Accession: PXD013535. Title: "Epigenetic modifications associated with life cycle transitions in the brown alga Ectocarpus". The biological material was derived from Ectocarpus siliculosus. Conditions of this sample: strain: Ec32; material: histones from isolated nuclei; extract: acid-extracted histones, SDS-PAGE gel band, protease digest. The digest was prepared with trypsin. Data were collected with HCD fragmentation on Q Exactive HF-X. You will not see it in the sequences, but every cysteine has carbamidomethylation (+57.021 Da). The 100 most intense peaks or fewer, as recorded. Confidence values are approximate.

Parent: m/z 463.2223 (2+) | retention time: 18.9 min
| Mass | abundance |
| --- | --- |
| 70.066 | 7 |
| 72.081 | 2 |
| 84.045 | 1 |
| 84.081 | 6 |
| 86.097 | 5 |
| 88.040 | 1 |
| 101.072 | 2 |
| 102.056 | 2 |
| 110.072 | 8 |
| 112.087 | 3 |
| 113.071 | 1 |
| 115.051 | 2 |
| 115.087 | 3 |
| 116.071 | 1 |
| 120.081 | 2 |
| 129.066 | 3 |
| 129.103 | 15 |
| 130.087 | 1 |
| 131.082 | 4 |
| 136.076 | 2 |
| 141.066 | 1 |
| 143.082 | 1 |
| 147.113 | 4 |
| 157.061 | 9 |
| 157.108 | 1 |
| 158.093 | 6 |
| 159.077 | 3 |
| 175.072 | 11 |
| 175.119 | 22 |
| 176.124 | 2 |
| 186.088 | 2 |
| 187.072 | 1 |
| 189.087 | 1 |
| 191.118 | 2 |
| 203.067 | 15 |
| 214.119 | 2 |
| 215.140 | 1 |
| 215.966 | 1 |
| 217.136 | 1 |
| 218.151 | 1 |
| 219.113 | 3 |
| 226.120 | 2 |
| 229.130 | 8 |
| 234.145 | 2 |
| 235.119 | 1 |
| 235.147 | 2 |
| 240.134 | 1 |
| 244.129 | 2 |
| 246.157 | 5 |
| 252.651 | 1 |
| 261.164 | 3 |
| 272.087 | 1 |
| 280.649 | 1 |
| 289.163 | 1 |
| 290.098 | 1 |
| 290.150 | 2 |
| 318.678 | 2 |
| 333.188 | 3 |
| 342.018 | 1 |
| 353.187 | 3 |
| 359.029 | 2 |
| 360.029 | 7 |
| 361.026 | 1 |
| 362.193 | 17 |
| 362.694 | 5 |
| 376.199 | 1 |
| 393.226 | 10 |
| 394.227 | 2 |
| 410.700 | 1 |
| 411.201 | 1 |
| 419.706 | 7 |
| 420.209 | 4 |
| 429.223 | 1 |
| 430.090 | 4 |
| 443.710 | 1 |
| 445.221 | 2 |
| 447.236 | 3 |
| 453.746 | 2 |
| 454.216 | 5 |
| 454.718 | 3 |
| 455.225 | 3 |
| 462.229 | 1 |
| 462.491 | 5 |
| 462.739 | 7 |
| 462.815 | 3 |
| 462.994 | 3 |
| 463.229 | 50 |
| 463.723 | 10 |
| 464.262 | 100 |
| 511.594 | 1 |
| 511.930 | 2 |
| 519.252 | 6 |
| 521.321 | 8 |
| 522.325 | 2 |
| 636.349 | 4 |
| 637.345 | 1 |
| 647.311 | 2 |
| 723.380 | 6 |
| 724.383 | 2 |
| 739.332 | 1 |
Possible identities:
  SDSDKFAR (0.99)
PTMs: none | Molecular formula: C38H60N12O15 | Error: -0.1 ppm | From protein: glutamate-1-semialdehyde 2,1-aminomutase (GSA, D7G5Q0) | Location: 430-437 | Observed mass: 924.430 Da | Order not fixed by the main ion series: none
What each peak is: 84.081 imm. K-NH3, 88.040 imm. D, 112.087 imm. R-NH3, 120.081 imm. F, 157.108 y1-H2O, 158.093 y1-NH3, 175.072 a2, 175.119 y1, 176.124 y1 isotope, 191.118 internal FA-CO, 203.067 b2, 219.113 internal FA, 229.130 y2-NH3, 244.129 internal DK, 246.157 y2, 252.651 y4-NH3++, 261.164 y4++, 272.087 b3-H2O, 290.098 b3, 318.678 y5++, 353.187 y6-H2O++, 362.193 y6++, 362.694 y6++ isotope, 376.199 y3-NH3, 393.226 y3, 394.227 y3 isotope, 410.700 y7-H2O++, 411.201 y7-H2O++ isotope, 419.706 y7++, 420.209 y7++ isotope, 454.216 p-H2O++, 454.718 p-H2O++ isotope, 455.225 p-H2O++ 2nd isotope, 521.321 y4, 522.325 y4 isotope, 636.349 y5, 723.380 y6, 724.383 y6 isotope